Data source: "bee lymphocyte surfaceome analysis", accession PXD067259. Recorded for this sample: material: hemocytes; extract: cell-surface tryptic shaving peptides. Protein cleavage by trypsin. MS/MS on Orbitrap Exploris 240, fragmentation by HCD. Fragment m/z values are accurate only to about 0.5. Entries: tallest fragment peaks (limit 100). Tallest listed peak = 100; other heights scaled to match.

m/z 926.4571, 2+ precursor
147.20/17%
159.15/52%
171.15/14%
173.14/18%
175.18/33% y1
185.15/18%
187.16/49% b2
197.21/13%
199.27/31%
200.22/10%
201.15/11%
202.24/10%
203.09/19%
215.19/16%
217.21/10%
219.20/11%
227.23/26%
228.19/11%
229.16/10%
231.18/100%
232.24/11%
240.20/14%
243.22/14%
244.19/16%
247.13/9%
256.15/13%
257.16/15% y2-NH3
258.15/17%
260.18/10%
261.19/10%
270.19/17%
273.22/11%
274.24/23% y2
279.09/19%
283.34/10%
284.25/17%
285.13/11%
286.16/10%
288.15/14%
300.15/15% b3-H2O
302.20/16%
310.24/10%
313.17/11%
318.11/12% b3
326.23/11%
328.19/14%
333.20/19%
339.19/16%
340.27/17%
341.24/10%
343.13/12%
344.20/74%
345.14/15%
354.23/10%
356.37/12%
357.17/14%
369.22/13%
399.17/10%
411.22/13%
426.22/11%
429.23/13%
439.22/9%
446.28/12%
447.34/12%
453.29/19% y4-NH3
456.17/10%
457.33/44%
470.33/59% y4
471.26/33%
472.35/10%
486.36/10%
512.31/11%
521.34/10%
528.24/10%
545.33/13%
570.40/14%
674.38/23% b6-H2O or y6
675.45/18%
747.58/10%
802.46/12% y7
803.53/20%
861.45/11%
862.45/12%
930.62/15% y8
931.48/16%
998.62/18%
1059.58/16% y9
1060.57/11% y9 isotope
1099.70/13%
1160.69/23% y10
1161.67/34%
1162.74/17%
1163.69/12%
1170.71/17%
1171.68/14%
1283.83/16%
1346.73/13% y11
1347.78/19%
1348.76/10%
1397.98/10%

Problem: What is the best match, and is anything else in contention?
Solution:
- SVMSTWTEQQGFPVVR, 0.99

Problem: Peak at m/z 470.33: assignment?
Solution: The signal at m/z 470.33 corresponds to y4, namely the last 4 residues (PVVR), charge 1+.

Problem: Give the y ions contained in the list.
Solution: y1, y2, y4, y7, y8, y9, y10 and y11.